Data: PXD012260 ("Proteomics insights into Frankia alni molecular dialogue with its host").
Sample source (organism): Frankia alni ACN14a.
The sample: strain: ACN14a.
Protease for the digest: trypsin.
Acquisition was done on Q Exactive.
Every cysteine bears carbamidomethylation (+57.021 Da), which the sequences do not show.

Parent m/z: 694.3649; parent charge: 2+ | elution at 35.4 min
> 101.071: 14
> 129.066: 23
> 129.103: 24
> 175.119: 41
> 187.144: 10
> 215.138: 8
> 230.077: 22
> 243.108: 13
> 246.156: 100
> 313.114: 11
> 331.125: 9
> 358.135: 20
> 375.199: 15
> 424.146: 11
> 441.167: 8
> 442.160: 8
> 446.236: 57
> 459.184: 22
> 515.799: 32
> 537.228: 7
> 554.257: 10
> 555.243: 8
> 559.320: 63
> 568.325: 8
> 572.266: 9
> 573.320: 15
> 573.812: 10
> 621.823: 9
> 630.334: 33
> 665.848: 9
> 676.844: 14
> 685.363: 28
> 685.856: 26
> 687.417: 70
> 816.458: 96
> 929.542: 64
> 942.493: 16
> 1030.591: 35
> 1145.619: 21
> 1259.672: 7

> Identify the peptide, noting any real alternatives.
{"GANDTLEKIAEAR": "very strong"}

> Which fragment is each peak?
246.16 y2 | 816.46 y7 | 687.42 y6 | 929.54 y8 | 559.32 y5 | 446.24 y4 | 175.12 y1 | 1030.59 y9 | 630.33 y11 2+ | 515.80 y9 2+ | 685.36 precursor-H2O 2+ | 685.86 precursor-NH3 2+ | 129.07 b2 | 230.08 int(ND) | 459.18 b5 | 1145.62 y10 | 358.14 b4 | 942.49 b9 | 375.20 y3 | 101.07 a2 | 243.11 b3 | 313.11 int(NDT-H2O) | 187.14 int(TL-CO) | 554.26 b6-H2O | 665.85 y12 2+ | 331.13 int(NDT) | 572.27 b6 | 621.82 y11-NH3 2+ | 442.16 b5-NH3 | 215.14 int(TL) | 555.24 b6-NH3 | 1259.67 y11

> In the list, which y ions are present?
y1, y2, y3, y4, y5, y6, y7, y8, y9, y10, y11 and y12.

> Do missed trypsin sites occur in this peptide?
The sequence shows 1: after K8.